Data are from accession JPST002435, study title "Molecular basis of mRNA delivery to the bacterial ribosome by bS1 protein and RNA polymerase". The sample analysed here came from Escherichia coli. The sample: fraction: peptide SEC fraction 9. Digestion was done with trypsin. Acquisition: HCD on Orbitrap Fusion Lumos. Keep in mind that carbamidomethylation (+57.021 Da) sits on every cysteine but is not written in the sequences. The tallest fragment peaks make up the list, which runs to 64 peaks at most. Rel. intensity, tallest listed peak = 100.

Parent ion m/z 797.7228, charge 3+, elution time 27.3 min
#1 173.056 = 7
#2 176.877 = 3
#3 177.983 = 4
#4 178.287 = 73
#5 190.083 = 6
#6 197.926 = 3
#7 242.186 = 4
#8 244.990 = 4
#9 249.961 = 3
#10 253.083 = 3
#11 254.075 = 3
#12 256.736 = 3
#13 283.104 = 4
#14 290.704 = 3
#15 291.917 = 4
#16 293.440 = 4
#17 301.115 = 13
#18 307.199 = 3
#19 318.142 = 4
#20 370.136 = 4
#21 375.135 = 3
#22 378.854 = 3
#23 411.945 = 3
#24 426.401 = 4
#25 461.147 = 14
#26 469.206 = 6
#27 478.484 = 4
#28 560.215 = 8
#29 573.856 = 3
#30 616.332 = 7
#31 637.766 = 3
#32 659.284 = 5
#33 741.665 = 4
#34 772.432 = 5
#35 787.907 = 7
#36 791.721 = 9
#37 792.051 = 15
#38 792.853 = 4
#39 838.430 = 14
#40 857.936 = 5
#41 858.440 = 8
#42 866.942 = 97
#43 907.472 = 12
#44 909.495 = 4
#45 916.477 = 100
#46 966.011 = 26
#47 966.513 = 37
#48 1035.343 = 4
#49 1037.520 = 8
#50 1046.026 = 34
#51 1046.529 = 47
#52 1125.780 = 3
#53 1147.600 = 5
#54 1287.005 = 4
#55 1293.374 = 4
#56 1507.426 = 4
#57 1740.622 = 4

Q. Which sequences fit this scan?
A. DGQCVVGTELNATHHRPVSEGK
P(correct): 99%

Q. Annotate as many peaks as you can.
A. 173.056 -> b2 | 283.104 -> b3-H2O | 301.115 -> b3 | 461.147 -> b4 | 560.215 -> b5 | 616.332 -> y6 | 659.284 -> b6 | 772.432 -> y7 | 787.907 -> y14++ | 791.721 -> p-H2O+++ | 792.051 -> p-NH3+++ | 838.430 -> y15++ | 857.936 -> y16-H2O++ | 858.440 -> y16-H2O++ iso1 | 866.942 -> y16++ | 907.472 -> y17-H2O++ | 909.495 -> y8 | 916.477 -> y17++ | 966.011 -> y18++ | 966.513 -> y18++ iso1 | 1037.520 -> y19-NH3++ | 1046.026 -> y19++ | 1046.529 -> y19++ iso1 | 1147.600 -> y10

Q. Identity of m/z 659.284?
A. m/z 659.284 corresponds to b6, i.e. the first 6 residues (DGQCVV), charge 1+.

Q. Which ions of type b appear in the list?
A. b2, b3, b4, b5 and b6.

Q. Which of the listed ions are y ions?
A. y6, y7, y8, y10, y14, y15, y16, y17, y18 and y19.

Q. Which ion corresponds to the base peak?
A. For m/z 916.477, the assignment is y17++: the last 17 residues (VGTELNATHHRPVSEGK), charge 2+.